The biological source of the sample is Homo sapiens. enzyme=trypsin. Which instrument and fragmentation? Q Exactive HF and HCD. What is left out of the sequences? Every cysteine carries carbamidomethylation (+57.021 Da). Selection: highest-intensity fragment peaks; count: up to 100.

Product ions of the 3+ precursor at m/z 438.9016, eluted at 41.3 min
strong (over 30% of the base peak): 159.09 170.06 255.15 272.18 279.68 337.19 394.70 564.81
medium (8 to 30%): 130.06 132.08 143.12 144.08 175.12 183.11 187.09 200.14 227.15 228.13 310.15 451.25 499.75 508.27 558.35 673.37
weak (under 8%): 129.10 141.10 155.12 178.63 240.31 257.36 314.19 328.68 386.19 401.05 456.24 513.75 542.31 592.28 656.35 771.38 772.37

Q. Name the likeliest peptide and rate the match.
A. WINLDN(+0.98)NRIR (confidence 95%) or WINLDNN(+0.98)RIR (confidence 5%)
Localization is not certain.

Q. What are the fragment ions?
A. 159.09 = Imm-W | 175.12 = y1 | 200.14 = int(IN-CO) | 228.13 = int(IN) | 272.18 = a2 | 279.68 = y4++ | 328.68 = y5-NH3++ | 337.19 = y5++ | 386.19 = y6-NH3++ | 394.70 = y6++ | 451.25 = y7++ | 456.24 = int(INLD) | 499.75 = y8-NH3++ | 508.27 = y8++ | 558.35 = y4 | 564.81 = y9++ | 656.35 = y5-NH3 | 673.37 = y5 | 771.38 = y6-NH3

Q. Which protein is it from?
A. Prolargin (PRELP, P51888), residues 130 to 139.